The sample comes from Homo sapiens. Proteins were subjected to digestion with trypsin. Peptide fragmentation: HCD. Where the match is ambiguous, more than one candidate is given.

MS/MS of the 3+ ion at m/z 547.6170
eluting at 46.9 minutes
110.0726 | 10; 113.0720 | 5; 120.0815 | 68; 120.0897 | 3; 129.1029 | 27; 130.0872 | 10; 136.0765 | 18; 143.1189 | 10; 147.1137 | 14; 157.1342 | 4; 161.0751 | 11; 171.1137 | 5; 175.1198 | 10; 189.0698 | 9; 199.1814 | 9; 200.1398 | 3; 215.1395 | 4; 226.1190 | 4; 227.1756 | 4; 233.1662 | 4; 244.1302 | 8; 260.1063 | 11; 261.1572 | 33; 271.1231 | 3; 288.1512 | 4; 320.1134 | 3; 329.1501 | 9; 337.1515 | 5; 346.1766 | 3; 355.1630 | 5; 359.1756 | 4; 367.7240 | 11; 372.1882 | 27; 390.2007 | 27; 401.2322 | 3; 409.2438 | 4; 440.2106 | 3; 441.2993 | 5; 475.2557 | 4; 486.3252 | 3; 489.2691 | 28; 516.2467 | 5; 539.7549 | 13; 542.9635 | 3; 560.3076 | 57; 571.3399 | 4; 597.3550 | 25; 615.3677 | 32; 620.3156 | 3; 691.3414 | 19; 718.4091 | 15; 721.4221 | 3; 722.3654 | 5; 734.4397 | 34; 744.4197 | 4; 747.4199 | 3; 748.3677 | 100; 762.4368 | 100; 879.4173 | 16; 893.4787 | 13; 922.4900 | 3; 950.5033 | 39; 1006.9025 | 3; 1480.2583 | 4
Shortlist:
1. MRLLTFMGMAVENK: very strong
PTMs: none
Elemental formula: C71H121N19O19S3
Theoretical neutral mass: 1639.8248 Da
Bond coverage: 11 of 13
From protein: Eukaryotic translation initiation factor 3 subunit M (EIF3M, Q7L2H7)
Position in protein: 277-290
Observed mass: 1639.829 Da
Stretches of unproven order: M1-R2, L4-T5
Explained peaks:
120.0815,imm F
129.1029,y1-H2O
130.0872,y1-NH3
143.1189,internal-AV-CO
147.1137,y1
161.0751,internal-MG-CO
171.1137,internal-AV
189.0698,internal-MG
199.1814,internal-LL-CO
215.1395,internal-LT
227.1756,internal-LL
244.1302,y2-NH3
260.1063,internal-GMA
261.1572,y2
271.1231,b2-NH3
288.1512,b2
320.1134,internal-MGM
346.1766,y6^2
359.1756,internal-GMAV
372.1882,y3-H2O
390.2007,y3
401.2322,b3
440.2106,y8^2
489.2691,y4
560.3076,y5
597.3550,b5-H2O
615.3677,b5
691.3414,y6
734.4397,a6
744.4197,b6-H2O
748.3677,y7
762.4368,b6
879.4173,y8
893.4787,b7
950.5033,b8